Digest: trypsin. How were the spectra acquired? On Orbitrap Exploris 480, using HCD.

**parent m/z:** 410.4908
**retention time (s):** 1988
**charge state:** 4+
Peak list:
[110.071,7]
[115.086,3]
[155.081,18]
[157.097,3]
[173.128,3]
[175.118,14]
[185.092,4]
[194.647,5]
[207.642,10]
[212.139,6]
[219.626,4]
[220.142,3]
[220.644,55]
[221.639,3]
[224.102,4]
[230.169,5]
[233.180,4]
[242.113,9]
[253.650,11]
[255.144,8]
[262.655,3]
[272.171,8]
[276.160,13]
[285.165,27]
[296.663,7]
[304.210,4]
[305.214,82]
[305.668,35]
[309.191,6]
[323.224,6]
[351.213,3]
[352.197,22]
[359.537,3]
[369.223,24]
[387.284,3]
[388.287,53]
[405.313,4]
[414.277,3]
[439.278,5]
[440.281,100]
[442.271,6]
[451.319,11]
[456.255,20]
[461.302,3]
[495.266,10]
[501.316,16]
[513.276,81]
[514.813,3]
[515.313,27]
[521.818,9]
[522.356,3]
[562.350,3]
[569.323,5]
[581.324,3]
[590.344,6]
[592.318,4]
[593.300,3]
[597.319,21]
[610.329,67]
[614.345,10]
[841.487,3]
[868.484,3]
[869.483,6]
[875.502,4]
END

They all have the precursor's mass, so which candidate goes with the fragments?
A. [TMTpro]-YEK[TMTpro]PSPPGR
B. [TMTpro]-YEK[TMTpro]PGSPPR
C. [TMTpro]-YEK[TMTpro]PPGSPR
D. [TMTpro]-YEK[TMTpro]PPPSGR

B, namely [TMTpro]-YEK[TMTpro]PGSPPR. The counts of b and y ions that match are 7 for A, 10 for B, 8 for C and 7 for D.

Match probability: 0.99
Explained peaks: internal PG at 155.081; internal SP-CO at 157.097; y1 at 175.118; internal SP at 185.092; y4-H2O^2 at 219.626; internal PGS-H2O at 224.102; internal PGS at 242.113; y2-NH3 at 255.144; y2 at 272.171; y6-H2O^2 at 296.663; cleaved tag at 305.214; y6^2 at 305.668; y3-H2O at 351.213; y3-NH3 at 352.197; y3 at 369.223; a1 at 440.281; y4 at 456.255; y5-H2O at 495.266; y5 at 513.276; b3^2 at 515.313; y7^2 at 521.818; internal EK[TMTpro] at 562.350; a2 at 569.323; y6-H2O at 592.318; y6-NH3 at 593.300; b2 at 597.319; y6 at 610.329